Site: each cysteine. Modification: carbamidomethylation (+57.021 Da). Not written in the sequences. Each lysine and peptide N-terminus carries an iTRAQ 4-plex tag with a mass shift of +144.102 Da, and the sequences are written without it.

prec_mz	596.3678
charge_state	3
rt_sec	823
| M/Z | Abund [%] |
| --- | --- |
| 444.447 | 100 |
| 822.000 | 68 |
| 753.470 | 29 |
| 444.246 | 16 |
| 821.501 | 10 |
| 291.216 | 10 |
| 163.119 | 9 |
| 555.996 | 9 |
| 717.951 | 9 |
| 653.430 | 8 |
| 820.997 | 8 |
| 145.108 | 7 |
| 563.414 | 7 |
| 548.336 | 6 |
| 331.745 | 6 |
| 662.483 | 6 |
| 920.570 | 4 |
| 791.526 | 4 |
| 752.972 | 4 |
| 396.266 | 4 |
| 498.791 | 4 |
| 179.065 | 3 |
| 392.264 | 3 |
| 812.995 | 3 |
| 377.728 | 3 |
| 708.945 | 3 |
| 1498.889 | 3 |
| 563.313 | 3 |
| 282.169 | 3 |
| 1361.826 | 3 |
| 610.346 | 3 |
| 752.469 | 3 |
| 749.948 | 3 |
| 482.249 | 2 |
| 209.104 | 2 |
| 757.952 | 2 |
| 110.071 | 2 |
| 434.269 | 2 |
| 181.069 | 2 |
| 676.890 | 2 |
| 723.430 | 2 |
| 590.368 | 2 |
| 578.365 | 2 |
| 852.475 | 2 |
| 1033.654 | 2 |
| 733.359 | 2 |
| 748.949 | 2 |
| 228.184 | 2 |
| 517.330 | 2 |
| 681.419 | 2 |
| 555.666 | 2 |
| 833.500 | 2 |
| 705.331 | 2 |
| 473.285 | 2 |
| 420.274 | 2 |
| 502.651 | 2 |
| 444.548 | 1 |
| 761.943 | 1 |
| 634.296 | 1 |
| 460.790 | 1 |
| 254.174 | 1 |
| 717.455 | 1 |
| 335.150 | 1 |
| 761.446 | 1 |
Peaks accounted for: imm H 110.071 | whole tag 145.108 | a1 254.174 | b1 282.169 | y1 291.216 | y3^2 331.745 | b4^2 377.728 | y4^2 396.266 | b5^2 434.269 | y5^2 460.790 | internal AEK 473.285 | b3 482.249 | b6^2 498.791 | y9^3 502.651 | y6^2 517.330 | b7^2 563.313 | y2 563.414 | p-H2O^3 590.368 | y7^2 653.430 | y3 662.483 | y8-H2O^2 708.945 | y8^2 717.951 | b9^2 748.949 | y9^2 753.470 | y4 791.526 | y5 920.570 | y6 1033.654
Candidate: HAEKIEEVKK
Confidence: near certain
Mass error: +0.9 ppm
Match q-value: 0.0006
From protein: Serrate RNA effector molecule homolog (SRRT, Q9BXP5)
Protein's organism: Homo sapiens
Residues the ladder does not order: none

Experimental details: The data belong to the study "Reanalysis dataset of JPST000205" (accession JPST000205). Organism of origin: Homo sapiens. The sample: strain: HCT116; material: cells; health: colorectal cancer; itraq mix: metastatic clone (116, 117) vs non-metastatic parent clone (114, 115). Digest: trypsin. Acquisition instrument: LTQ Orbitrap Velos.